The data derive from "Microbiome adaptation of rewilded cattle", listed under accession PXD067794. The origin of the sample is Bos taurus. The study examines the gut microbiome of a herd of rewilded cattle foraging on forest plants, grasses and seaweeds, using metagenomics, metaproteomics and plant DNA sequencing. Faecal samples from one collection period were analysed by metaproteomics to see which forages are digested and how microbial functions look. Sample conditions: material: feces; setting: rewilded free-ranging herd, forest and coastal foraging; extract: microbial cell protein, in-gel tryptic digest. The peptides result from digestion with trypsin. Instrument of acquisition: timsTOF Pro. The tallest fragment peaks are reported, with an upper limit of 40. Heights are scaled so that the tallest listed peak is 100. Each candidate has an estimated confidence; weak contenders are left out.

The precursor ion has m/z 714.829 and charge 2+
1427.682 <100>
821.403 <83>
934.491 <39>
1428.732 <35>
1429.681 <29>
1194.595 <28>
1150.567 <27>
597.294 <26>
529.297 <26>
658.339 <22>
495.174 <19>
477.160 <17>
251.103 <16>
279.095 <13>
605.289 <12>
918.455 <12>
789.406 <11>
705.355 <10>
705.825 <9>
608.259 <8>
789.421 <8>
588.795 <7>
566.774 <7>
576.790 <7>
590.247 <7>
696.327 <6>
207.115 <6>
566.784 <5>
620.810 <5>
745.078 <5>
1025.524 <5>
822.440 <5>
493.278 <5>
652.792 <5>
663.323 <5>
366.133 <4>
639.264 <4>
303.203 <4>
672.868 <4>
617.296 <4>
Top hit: DYSEIYEPEGVK
Confidence in the match: very high, 99%
Could also be: none
Mods: none
Chemical formula: C64H93N13O24
Bonds covered: 7 of 11
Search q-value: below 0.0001
Protein match: Solute carrier family 26 member 3 (SLC26A3, F1N207)
Precursor neutral mass: 1427.643 Da
Order not shown by the fragments: D1-Y2, P8-E9, G10-K12
Fragment annotation: 251.103 a2, 279.095 b2, 303.203 y3, 366.133 b3, 477.160 b4-H2O, 495.174 b4, 529.297 y5, 566.784 y10-H2O^2, 590.247 b5-H2O, 608.259 b5, 658.339 y6, 705.825 precursor-H2O^2, 821.403 y7, 934.491 y8, 1150.567 y10